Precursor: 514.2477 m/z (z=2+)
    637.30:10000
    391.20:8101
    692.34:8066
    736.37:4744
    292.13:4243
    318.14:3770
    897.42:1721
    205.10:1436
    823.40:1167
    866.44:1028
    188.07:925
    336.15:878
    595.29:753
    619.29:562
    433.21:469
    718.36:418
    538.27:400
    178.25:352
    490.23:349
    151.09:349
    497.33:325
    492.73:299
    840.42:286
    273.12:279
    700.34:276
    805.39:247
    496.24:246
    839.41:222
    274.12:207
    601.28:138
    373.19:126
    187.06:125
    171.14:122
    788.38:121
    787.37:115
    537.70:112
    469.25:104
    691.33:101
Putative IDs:
- STFPGFVSW (0.99)
Calculated monoisotopic mass: 1026.4811 Da; Explained intensity: 87%; Backbone bonds with an ion: 7 of 8; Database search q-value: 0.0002; Protein: Caspase-9 (CASP9, P55211); Organism: Homo sapiens; Precursor neutral mass: 1026.481 Da
Interpreted peaks: 205.10: y1 | 274.12: y2-H2O | 292.13: y2 | 318.14: b3-H2O | 336.15: b3 | 373.19: y3-H2O | 391.20: y3 | 433.21: b4 | 490.23: b5 | 538.27: y4 | 595.29: y5 | 619.29: b6-H2O | 637.30: b6 | 692.34: y6 | 718.36: b7-H2O | 736.37: b7 | 805.39: b8-H2O | 823.40: b8 | 839.41: y7

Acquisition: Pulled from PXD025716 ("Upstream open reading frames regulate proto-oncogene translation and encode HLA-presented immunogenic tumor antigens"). Sample species: Homo sapiens. Sample conditions: material: CD34-enriched hematopoietic progenitor cells from mobilized blood; clinical group: benign (no hematological malignancy); extract: HLA class I peptides (W6/32 immunoaffinity); method: nano-LC-MS/MS, Orbitrap Fusion Lumos, CID, positive. Take into account that no protease digestion was applied to these peptides. Precursor fragmentation: CID.